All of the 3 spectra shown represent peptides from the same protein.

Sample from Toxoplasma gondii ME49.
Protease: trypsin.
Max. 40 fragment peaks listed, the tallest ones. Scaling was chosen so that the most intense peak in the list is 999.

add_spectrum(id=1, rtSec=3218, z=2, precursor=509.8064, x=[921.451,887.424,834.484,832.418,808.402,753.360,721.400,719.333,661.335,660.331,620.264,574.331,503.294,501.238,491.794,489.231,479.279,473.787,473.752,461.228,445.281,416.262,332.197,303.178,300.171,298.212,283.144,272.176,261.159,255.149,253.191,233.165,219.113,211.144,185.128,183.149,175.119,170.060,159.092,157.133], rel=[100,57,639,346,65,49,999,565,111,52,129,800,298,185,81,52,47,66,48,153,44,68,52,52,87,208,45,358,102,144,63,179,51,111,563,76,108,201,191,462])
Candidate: ALLFASLQR
P(correct): 0.99
Runners-up: none found
Peak labels: 157.133 is a2, 175.119 is y1, 185.128 is b2, 219.113 is internal FA, 233.165 is internal LF-CO, 261.159 is internal LF, 298.212 is b3, 303.178 is y2, 332.197 is internal LFA, 416.262 is y3, 445.281 is b4, 503.294 is y4, 574.331 is y5, 721.400 is y6, 834.484 is y7

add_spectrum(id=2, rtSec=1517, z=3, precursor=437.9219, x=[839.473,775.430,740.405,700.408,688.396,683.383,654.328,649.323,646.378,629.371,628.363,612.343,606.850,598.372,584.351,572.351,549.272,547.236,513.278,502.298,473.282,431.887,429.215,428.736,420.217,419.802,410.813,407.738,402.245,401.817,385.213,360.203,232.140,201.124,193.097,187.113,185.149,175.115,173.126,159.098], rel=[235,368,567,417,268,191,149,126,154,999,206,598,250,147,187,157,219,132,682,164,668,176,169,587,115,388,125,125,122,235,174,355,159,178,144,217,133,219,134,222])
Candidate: RVEQVAGVLQGR
P(correct): 0.99
Runners-up: none found
Peak labels: 232.140 is y2, 360.203 is y3, 473.282 is y4, 513.278 is b4, 572.351 is y5, 584.351 is a5, 612.343 is b5, 629.371 is y6, 683.383 is b6, 700.408 is y7, 740.405 is b7, 839.473 is b8

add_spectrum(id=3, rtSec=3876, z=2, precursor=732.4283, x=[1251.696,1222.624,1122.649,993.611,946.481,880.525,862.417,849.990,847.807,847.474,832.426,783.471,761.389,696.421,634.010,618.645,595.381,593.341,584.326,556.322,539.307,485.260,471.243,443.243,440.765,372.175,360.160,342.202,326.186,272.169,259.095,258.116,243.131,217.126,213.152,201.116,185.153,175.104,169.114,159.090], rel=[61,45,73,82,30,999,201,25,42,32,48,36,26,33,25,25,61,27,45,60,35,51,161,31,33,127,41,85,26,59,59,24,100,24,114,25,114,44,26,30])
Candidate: VLEELPSTPLLPR
P(correct): 0.99
Runners-up: none found
Peak labels: 243.131 is internal LE, 272.169 is y2, 342.202 is b3, 372.175 is internal LEE, 440.765 is y8++, 471.243 is b4, 485.260 is internal LEEL, 584.326 is b5, 783.471 is y7, 880.525 is y8, 993.611 is y9, 1122.649 is y10, 1251.696 is y11

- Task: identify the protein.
  Uncharacterized protein (TGME49_226460, S8EUM8).

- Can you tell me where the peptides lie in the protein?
  ALLFASLQR (444-452), VLEELPSTPLLPR (479-491), RVEQVAGVLQGR (520-531).

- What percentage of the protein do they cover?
  Of the 571 residues in the protein, the peptides cover 34, or 6%.